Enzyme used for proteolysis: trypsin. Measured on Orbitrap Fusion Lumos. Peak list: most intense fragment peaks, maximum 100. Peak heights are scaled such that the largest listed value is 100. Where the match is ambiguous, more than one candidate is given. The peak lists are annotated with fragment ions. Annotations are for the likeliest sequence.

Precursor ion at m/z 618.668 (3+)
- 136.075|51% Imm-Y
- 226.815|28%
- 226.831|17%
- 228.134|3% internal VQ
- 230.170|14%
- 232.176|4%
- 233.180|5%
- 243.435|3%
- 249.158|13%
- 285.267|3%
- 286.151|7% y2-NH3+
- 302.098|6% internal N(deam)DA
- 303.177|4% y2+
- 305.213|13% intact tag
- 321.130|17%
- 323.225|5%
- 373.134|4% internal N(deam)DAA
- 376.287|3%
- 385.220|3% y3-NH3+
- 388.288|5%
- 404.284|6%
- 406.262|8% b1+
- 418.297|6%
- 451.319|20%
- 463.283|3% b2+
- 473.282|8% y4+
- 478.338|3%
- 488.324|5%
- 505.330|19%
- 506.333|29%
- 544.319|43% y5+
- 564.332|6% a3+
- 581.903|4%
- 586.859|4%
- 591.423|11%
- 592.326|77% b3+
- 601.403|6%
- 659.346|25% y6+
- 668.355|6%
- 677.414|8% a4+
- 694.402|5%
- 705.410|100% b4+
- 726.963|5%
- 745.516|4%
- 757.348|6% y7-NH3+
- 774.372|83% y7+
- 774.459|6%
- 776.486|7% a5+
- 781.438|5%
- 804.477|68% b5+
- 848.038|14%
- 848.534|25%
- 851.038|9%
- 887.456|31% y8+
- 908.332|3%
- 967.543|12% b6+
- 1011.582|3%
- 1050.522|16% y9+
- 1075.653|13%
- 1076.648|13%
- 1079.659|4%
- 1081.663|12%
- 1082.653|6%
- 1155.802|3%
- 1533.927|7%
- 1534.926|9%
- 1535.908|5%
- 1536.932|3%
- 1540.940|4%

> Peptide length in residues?
14 residues long.

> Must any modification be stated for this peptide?
Yes - a TMTpro tag on the N-terminus and deamidation on N8.

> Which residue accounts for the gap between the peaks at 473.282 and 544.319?
Difference 71.037, in line with alanine (A) (residue mass 71.037).

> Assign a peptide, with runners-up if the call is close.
{"(tmtpro)-TGELVYLN(deam)DAAVQR": "near certain"}

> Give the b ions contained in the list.
b1, b2, b3, b4, b5 and b6.